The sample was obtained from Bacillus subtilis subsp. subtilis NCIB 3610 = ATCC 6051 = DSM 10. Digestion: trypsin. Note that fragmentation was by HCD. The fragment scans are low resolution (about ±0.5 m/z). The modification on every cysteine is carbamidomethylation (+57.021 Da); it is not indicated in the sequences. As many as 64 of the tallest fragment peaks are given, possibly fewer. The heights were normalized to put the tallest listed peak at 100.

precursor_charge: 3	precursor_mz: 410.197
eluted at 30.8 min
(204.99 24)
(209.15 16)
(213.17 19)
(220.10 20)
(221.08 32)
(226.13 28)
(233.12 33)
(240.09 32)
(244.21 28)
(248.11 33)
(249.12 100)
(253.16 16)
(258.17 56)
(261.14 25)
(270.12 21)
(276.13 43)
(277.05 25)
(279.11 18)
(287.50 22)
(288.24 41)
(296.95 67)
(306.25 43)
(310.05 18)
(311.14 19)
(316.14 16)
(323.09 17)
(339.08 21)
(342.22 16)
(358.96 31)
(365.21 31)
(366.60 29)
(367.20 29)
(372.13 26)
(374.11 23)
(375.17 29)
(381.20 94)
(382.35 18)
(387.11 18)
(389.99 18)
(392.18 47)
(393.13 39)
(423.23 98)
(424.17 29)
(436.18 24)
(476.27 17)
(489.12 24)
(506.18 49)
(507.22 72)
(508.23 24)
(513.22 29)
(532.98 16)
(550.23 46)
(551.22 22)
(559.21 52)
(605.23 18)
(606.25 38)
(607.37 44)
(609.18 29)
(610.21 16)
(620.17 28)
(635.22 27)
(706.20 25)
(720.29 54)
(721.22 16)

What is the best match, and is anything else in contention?
1. [Gln->pyro-Glu]-QHGSNIWFEK	99%

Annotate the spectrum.
a2	221.08
b2	249.12
y2	276.13
b3	306.25
b4-H2O	375.17
y3	423.23
y3 isotope	424.17
b5	507.22
b5 isotope	508.23
y9++	559.21
y4	609.18

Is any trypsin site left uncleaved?
None present.

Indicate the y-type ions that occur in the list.
y2, y3, y4 and y9.

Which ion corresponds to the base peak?
At m/z 249.12 the ion is b2, which denotes the first 2 residues (QH), charge 1+.

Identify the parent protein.
Isoleucine--tRNA ligase (ileS, Q45477), residues 488 to 497.